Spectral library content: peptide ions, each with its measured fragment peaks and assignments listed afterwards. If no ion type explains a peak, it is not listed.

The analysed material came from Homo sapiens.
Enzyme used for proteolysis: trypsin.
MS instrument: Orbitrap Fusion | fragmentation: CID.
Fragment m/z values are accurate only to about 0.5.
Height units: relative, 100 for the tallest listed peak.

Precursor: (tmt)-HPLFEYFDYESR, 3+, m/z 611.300
MZ=262.11 h=12 ion=y2
MZ=289.27 h=20 ion=b3 2+
MZ=339.21 h=5 ion=a1
MZ=362.80 h=23 ion=b4 2+
MZ=367.26 h=33 ion=b1
MZ=368.23 h=3 ion=b1 13C
MZ=391.20 h=10 ion=y3
MZ=408.64 h=4 ion=y6 2+
MZ=427.31 h=100 ion=b5 2+
MZ=490.43 h=16 ion=y7 2+
MZ=508.89 h=92 ion=b6 2+
MZ=554.29 h=31 ion=y4
MZ=555.23 h=6 ion=y4 13C
MZ=577.32 h=39 ion=b3
MZ=578.41 h=8 ion=b3 13C
MZ=582.40 h=24 ion=b7 2+
MZ=605.36 h=10 ion=prec-H2O 3+
MZ=628.42 h=14 ion=y9 2+
MZ=640.04 h=49 ion=b8 2+
MZ=669.30 h=56 ion=y5
MZ=721.62 h=8 ion=b9 2+
MZ=724.45 h=13 ion=b4
MZ=733.59 h=33 ion=y11 2+
MZ=785.98 h=21 ion=b10 2+
MZ=816.29 h=63 ion=y6
MZ=817.33 h=18 ion=y6 13C
MZ=979.44 h=37 ion=y7
MZ=980.61 h=12 ion=y7 13C
MZ=1016.54 h=8 ion=b6
MZ=1017.52 h=4 ion=b6 13C
MZ=1108.43 h=12 ion=y8
MZ=1109.45 h=5 ion=y8 13C
MZ=1255.51 h=16 ion=y9
MZ=1256.55 h=5 ion=y9 13C
Confidence: 99%

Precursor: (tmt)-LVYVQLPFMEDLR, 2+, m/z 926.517
MZ=288.21 h=46 ion=y2
MZ=315.25 h=14 ion=a1
MZ=343.23 h=51 ion=b1
MZ=442.28 h=65 ion=b2
MZ=443.40 h=11 ion=b2 13C
MZ=605.43 h=62 ion=b3
MZ=606.47 h=14 ion=b3 13C
MZ=704.39 h=44 ion=b4
MZ=705.41 h=14 ion=b4 13C
MZ=832.48 h=81 ion=b5
MZ=833.54 h=42 ion=b5 13C
MZ=907.46 h=100 ion=y7
MZ=908.58 h=52 ion=y7 13C
MZ=945.50 h=55 ion=b6
MZ=946.40 h=42 ion=b6 13C
MZ=1020.50 h=33 ion=y8
MZ=1021.52 h=19 ion=y8 13C
MZ=1042.65 h=13 ion=b7
MZ=1131.55 h=22 ion=y9-NH3
MZ=1132.55 h=11 ion=y9-NH3 13C
MZ=1148.70 h=29 ion=y9
MZ=1247.55 h=31 ion=y10
MZ=1410.70 h=47 ion=y11
MZ=1509.75 h=25 ion=y12
MZ=1564.90 h=50 ion=b11
Confidence: 99%

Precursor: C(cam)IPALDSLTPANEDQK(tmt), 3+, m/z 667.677
MZ=246.21 h=5 ion=a2
MZ=274.08 h=5 ion=b2
MZ=376.28 h=7 ion=y1
MZ=377.41 h=1 ion=y1 13C
MZ=431.88 h=4 ion=y5 2+
MZ=486.54 h=9 ion=b9 2+
MZ=504.32 h=5 ion=y2
MZ=505.35 h=2 ion=y2 13C
MZ=516.01 h=100 ion=y7 2+
MZ=555.31 h=3 ion=b5
MZ=566.53 h=35 ion=y8 2+
MZ=619.41 h=6 ion=y3
MZ=620.49 h=2 ion=y3 13C
MZ=692.13 h=6 ion=b13 2+
MZ=748.43 h=2 ion=y4
MZ=749.50 h=1 ion=y4 13C
MZ=862.37 h=2 ion=y5
MZ=863.45 h=1 ion=y5 13C
MZ=864.38 h=9 ion=y14 2+
MZ=870.49 h=13 ion=b8
MZ=871.44 h=7 ion=b8 13C
MZ=953.45 h=4 ion=b9-H2O
MZ=971.48 h=30 ion=b9
MZ=972.46 h=19 ion=b9 13C
MZ=1030.54 h=8 ion=y7
MZ=1031.58 h=3 ion=y7 13C
Confidence: 99%